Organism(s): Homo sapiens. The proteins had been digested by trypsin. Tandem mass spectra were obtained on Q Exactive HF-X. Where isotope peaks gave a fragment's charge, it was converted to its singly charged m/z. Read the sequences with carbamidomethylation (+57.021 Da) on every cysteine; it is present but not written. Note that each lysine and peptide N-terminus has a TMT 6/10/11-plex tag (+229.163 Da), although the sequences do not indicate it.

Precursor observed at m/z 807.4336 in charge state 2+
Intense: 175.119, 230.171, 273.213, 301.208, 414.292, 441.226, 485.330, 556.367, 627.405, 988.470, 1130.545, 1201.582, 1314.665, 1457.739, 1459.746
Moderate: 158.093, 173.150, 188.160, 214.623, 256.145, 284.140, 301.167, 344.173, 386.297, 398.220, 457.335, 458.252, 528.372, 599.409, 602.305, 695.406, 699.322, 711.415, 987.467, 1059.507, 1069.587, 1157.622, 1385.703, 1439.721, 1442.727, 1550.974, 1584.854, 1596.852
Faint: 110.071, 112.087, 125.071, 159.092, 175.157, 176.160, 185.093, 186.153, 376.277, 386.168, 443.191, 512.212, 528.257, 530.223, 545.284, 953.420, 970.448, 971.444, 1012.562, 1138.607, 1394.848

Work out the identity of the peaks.
175.119 [y1] | 458.252 [y3] | 545.284 [y4] | 602.305 [y5] | 987.467 [y9] | 301.208 [b1] | 414.292 [b2] | 485.330 [b3] | 556.367 [b4] | 627.405 [b5] | 1012.562 [b9] | 1069.587 [b10] | 158.093 [y1-17] | 344.173 [y2-17] | 441.226 [y3-17] | 528.257 [y4-17] | 699.322 [y6-17] | 970.448 [y9-17] | 1138.607 [b11-18] | 273.213 [a1] | 386.297 [a2] | 457.335 [a3] | 528.372 [a4] | 599.409 [a5] | 185.093 [internal-PS] | 256.145 [internal-PW-28] | 284.140 [internal-PW] | 386.168 [internal-PSSN] | 443.191 [internal-PSSNG] | 530.223 [internal-PSSNGS] | 112.087 [imm. R-17] | 159.092 [imm. W] | 230.171 [intact tag]

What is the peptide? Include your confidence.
{"ALAAAPSSNGSPWR": "99%"}